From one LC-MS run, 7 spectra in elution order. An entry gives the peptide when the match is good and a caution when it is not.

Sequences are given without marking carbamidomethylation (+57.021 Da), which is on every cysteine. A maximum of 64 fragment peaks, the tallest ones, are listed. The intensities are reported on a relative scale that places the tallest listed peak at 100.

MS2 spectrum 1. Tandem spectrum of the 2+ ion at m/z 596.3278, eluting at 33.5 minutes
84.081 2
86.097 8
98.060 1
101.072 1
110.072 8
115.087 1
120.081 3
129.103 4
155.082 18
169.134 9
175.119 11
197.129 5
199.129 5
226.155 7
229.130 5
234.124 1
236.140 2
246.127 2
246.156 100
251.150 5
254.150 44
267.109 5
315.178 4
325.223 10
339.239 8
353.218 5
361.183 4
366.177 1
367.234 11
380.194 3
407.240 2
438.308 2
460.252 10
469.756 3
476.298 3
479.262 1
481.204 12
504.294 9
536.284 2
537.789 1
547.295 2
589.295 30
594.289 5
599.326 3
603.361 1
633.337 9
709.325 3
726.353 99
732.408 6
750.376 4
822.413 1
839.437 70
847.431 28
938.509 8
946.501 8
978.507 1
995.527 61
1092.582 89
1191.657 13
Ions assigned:
86.097  immonium L/I
120.081  immonium F
175.119  y1
229.130  y2-NH3
246.156  y2
460.252  y4
599.326  y5-NH3
732.408  b6
847.431  b7
946.501  b8
First choice: FSLDLRDVAR
Reliability: very low, 30%
Next best: none

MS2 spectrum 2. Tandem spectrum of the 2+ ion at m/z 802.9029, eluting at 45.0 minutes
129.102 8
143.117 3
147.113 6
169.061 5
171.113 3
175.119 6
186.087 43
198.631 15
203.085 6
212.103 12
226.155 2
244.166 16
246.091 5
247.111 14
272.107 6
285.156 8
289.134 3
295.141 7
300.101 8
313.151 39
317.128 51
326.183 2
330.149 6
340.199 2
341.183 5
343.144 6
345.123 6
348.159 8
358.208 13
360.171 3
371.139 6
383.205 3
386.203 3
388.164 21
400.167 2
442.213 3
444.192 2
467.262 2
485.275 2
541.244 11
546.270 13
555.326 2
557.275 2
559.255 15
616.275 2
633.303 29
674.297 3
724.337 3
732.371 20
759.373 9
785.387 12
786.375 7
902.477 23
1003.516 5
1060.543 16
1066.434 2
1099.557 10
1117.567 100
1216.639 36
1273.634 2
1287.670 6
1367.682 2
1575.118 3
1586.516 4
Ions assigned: none
First choice: unassigned
A peptide near this m/z would explain some peaks: ANMAVGGTGIVSGMNPK [z=2] - y1 147.113, b2 186.087, y2 244.166, b3 317.128, y3 358.208, b4 388.164, y5 546.270, y6 633.303, y7 732.371, y9 902.477, y11 1060.543, y12 1117.567, y13 1216.639, y14 1287.670

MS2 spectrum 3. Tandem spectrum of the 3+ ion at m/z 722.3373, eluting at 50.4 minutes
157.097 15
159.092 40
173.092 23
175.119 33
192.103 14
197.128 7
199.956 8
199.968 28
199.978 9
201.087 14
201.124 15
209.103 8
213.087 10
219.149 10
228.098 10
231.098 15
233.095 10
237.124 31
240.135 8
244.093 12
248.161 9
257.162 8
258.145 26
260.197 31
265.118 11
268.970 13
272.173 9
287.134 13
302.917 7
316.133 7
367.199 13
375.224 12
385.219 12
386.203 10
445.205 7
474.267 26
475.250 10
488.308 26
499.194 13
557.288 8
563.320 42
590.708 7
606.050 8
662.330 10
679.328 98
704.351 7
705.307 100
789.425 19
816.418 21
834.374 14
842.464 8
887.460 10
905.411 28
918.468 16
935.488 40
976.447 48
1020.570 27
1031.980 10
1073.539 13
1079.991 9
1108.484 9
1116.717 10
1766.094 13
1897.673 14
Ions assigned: none
First choice: none found

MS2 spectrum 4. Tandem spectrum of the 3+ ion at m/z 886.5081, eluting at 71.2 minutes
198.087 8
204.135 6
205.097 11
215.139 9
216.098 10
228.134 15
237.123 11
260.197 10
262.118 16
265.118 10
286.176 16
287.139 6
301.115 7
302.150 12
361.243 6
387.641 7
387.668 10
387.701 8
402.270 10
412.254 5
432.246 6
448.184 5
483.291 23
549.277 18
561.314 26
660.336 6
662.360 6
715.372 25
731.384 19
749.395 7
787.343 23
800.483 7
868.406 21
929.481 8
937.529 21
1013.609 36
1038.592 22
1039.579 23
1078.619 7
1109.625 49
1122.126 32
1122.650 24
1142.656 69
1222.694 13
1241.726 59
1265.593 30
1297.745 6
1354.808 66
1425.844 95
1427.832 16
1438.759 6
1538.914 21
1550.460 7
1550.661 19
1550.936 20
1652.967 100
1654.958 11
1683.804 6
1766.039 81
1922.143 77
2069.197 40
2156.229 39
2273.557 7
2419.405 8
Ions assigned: none
First choice: none found
A peptide near this m/z would explain some peaks: FGGADTLATSYTLAAALK [z=2] - b2 205.097, y2 260.197, b3 262.118, y4 402.270, b5 448.184, y9 937.529, y11 1109.625

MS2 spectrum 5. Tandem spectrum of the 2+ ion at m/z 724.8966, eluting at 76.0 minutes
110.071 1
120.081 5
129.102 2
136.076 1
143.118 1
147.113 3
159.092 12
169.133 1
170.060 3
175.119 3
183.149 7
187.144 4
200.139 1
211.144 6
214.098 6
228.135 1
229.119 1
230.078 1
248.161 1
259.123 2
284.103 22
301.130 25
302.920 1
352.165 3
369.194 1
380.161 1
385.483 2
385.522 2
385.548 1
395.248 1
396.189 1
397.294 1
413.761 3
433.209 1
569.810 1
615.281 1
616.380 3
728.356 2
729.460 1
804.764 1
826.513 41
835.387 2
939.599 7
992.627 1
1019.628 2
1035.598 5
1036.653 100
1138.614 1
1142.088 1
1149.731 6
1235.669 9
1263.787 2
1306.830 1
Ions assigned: none
First choice: not identified
A peptide near this m/z would explain some peaks: WNLPLPIINTIR [z=2] - y1 175.119, b2 301.130, y5 616.380, y6 729.460, y7 826.513, y8 939.599, y9 1036.653, y10 1149.731, y11 1263.787

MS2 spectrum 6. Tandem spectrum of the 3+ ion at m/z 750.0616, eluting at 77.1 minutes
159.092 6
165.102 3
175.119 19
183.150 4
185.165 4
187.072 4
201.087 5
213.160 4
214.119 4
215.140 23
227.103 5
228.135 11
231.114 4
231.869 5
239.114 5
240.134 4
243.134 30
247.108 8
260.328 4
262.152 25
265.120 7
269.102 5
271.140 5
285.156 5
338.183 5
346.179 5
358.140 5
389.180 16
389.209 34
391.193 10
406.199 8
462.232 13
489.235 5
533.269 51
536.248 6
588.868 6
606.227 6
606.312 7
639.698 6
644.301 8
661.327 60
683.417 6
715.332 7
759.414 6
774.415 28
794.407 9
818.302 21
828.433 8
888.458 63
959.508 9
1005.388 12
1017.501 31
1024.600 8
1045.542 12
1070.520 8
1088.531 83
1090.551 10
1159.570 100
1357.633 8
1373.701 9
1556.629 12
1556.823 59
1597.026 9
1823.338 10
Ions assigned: none
First choice: unassigned
A peptide near this m/z would explain some peaks: LEYTVIGVNVAAENLQAAESR [z=3] - y1 175.119, b2 243.134, y2 262.152, y3 391.193, b3 406.199, y4 462.232, y5 533.269, b5 606.312, y6 661.327, y7 774.415, y8 888.458, y9 1017.501, y10 1088.531, y11 1159.570

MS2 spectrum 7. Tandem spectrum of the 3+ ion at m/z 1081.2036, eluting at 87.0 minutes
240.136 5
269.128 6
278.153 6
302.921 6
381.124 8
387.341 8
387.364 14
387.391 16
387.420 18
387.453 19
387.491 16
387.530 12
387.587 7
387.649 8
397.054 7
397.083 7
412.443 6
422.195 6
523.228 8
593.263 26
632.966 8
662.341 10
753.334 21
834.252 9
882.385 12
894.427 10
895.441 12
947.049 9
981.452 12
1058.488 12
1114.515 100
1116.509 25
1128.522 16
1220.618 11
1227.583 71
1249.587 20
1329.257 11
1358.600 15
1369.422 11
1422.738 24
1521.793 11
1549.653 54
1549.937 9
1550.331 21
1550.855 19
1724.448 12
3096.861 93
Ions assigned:
278.153  y2
381.124  internal-YGC
593.263  y5
662.341  y12-NH3^2+
894.427  y8
1114.515  y10
1220.618  b11-H2O
1227.583  y11
1422.738  b13
1521.793  b14
First choice: VTTCLNPLHTTLAVYGCLLGYTSIADEMK
Reliability: fairly high, 90%
Next best: none
Formula: C142H229N35O45S3 | Mass error: +0.6 ppm

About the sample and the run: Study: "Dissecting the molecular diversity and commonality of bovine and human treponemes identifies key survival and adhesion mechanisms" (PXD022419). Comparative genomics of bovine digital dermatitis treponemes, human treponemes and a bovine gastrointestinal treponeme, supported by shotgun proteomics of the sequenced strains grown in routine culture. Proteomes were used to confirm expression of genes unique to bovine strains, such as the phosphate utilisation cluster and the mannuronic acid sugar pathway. Sample conditions: organism: Treponema phagedenis; material: cell pellet. The peptides come from proteins digested with trypsin. Measured on Q Exactive.